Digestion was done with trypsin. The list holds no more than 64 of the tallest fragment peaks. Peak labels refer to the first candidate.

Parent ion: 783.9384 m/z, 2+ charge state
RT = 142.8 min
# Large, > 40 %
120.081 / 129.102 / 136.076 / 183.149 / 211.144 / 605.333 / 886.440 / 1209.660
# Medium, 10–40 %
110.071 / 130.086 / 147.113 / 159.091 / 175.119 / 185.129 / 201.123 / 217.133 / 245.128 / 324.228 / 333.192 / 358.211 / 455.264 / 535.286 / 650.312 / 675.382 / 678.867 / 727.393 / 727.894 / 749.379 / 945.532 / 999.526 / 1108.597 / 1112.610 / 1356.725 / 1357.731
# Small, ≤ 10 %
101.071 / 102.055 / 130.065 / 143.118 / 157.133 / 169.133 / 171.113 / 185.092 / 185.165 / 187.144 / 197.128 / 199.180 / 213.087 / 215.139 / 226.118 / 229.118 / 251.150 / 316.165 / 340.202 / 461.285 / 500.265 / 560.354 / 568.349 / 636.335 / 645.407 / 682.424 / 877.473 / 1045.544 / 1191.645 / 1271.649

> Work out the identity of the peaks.
- y1 +K, 147.113
- y2 +W, 333.192
- y4 +TT, 535.286
- y5 +D, 650.312
- y6 +V, 749.379
- y7 +H, 886.440
- y8 +L, 999.526
- y8++, 500.265
- y9 +L, 1112.610
- y10 +P, 1209.660
- y10++, 605.333
- y11 +F, 1356.725
- y11++, 678.867
- y12++ +P, 727.393
- b2 +LP, 211.144
- b3 +F, 358.211
- b4 +P, 455.264
- b5 +L, 568.349
- y1-H2O, 129.102
- y1-NH3, 130.086
- y2-NH3, 316.165
- y10-H2O, 1191.645
- b3-H2O, 340.202
- a2, 183.149
- int(PF-CO), 217.133
- int(PF), 245.128
- int(LH), 251.150
- int(PLL), 324.228
- int(PLLH), 461.285
- int(PLLHV), 560.354
- int(PLLHVD), 675.382
- immonium H, 110.071
- immonium F, 120.081
- immonium W, 159.091
- y12++ iso1, 727.894
- y11 iso1, 1357.731

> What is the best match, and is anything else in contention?
LPFPLLHVDTTWK 99%